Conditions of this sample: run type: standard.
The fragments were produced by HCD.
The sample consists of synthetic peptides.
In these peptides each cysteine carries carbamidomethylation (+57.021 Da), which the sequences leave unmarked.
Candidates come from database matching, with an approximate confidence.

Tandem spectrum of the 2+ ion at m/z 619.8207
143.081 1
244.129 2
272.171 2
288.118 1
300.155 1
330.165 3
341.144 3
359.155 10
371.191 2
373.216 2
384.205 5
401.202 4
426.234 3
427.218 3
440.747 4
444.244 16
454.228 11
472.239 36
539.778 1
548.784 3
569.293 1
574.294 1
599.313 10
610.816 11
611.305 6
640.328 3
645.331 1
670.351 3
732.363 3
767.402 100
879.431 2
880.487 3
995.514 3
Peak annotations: y2 +PR 272.171 | y3 +T 373.216 | y5 +PE 599.313 | y6 +A 670.351 | y7 +P 767.402 | y7++ 384.205 | y8 +L 880.487 | y8++ 440.747 | y9 +D 995.514 | y10++ +T 548.784 | b2 +AA 143.081 | b3 +T 244.129 | b4 +D 359.155 | b5 +L 472.239 | b6 +P 569.293 | b7 +A 640.328 | y10-H2O++ 539.778 | b4-H2O 341.144 | b5-H2O 454.228 | a5 444.244 | parent-H2O++ 610.816 | parent-NH3++ 611.305 | ATD internal 288.118 | TDL internal 330.165 | ATDL internal 401.202 | TDLP internal 427.218
Call: AATDLPAPETPR
Confidence in the match: almost certain
PTMs: none
Molecular formula: C53H87N15O19
Calculated mass: 1237.6303 Da
Error: -2.8 ppm
Matched intensity: 95%
Neutral mass: 1237.627 Da
Residues the ladder does not order: P8-E9, P11-R12